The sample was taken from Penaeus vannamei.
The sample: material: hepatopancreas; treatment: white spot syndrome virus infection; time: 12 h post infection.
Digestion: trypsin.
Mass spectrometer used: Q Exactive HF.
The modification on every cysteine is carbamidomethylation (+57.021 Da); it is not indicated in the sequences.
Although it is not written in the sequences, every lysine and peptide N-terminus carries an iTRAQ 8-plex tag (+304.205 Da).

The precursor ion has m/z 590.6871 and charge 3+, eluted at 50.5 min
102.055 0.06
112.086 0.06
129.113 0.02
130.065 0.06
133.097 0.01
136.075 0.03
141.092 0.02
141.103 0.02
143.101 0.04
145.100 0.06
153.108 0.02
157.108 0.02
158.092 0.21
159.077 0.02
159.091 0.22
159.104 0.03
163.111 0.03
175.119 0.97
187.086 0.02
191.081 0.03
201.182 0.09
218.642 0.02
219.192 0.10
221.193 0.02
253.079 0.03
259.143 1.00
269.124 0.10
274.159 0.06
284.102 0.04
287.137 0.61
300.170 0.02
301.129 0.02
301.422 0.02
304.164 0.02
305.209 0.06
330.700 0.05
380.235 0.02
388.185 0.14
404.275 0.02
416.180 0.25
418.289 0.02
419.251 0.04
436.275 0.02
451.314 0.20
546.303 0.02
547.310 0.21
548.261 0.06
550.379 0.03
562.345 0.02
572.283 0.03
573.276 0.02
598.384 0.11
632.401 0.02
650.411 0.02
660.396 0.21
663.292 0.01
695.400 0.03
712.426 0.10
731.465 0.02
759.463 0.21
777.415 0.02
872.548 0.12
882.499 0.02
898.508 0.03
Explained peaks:
159.091 → imm(W)
547.310 → b2
660.396 → b3
759.463 → b4
451.314 → y1
872.548 → b5
598.384 → y2
712.426 → y3
305.209 → whole tag
419.251 → b1
898.508 → y4
695.400 → y3-NH3
731.465 → a4
632.401 → a3
Best hit: NQLVIWNFK
Estimated confidence: 99%
Close rivals: -
Modifications: only the fixed ones; Molecular formula: C70[13C]14H132N20[15N]2O19; Intensity explained: 26%; Backbone bonds with an ion: 8 of 8; Residues whose order the peaks leave open: none